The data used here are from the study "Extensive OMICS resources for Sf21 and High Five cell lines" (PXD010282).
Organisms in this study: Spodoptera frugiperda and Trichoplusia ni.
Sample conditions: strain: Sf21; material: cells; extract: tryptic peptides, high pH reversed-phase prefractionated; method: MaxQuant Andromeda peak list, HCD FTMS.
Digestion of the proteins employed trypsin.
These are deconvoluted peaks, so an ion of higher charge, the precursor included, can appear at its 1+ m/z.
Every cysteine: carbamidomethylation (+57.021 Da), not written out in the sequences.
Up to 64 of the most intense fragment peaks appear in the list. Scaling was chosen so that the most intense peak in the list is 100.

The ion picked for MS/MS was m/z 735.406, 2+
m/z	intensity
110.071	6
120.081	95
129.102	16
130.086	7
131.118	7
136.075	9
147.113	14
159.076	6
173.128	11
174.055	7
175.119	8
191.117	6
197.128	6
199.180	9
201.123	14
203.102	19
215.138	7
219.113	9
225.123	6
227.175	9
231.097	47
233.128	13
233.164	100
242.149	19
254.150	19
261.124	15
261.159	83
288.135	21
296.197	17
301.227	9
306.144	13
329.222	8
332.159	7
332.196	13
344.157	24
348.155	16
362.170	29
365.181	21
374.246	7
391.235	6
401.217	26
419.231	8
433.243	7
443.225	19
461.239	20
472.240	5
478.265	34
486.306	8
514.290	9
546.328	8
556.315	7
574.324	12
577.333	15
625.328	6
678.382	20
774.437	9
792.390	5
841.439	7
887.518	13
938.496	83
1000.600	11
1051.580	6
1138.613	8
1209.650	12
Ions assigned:
imm F 120.081
y1-H2O 129.102
y1-NH3 130.086
imm Y 136.075
y1 147.113
internal-AS 159.076
internal-SL-CO 173.128
internal-FA-CO 191.117
internal-SL 201.123
internal-FA 219.113
internal-PY-CO 233.128
a2 233.164
internal-PY 261.124
b2 261.159
internal-FAS-H2O 288.135
internal-FAS 306.144
internal-LW[Dioxidation] 332.159
b3 332.196
y2-NH3 348.155
internal-PYT 362.170
y2 365.181
a4 391.235
b4-H2O 401.217
b4 419.231
y3-NH3 461.239
y3 478.265
internal-PYTVL 574.324
y4 577.333
y5 678.382
internal-PYTVLW[Dioxidation] 792.390
y6 841.439
y7 938.496
y8 1051.580
y9 1138.613
y10 1209.650
Likeliest peptide: LFASLPYTVLW[Dioxidation]K 0.90
Share of listed intensity explained: 70% | Bond coverage: 10 of 11 | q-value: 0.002 | Residues the ladder does not order: L1-F2